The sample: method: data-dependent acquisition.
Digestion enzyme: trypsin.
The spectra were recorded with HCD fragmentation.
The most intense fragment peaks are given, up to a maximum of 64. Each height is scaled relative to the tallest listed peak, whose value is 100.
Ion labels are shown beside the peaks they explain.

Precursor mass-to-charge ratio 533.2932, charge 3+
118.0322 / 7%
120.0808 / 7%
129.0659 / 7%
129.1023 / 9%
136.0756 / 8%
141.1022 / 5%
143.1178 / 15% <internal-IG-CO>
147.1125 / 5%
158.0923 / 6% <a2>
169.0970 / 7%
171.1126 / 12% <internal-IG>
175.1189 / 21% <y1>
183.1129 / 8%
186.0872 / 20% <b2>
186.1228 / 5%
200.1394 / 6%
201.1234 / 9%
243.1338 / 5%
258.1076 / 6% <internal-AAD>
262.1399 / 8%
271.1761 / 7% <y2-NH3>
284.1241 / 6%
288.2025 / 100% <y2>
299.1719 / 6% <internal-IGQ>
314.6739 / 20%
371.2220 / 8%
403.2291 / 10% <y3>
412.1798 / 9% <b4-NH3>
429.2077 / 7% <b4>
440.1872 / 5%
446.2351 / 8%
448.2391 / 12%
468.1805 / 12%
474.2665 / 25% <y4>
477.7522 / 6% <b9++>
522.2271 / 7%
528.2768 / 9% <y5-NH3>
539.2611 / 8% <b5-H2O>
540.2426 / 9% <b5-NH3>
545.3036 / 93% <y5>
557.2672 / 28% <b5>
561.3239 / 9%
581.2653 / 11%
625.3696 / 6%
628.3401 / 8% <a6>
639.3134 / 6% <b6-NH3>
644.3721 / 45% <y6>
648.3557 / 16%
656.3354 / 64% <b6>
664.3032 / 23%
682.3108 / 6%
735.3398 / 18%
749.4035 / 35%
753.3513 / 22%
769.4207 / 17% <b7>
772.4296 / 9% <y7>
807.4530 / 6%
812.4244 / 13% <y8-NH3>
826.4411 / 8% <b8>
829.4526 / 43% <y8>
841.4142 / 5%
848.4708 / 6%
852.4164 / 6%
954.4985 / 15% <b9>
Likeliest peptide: [Carbamidomethyl]-GADKQVIGQVAADLR - leaning, 65%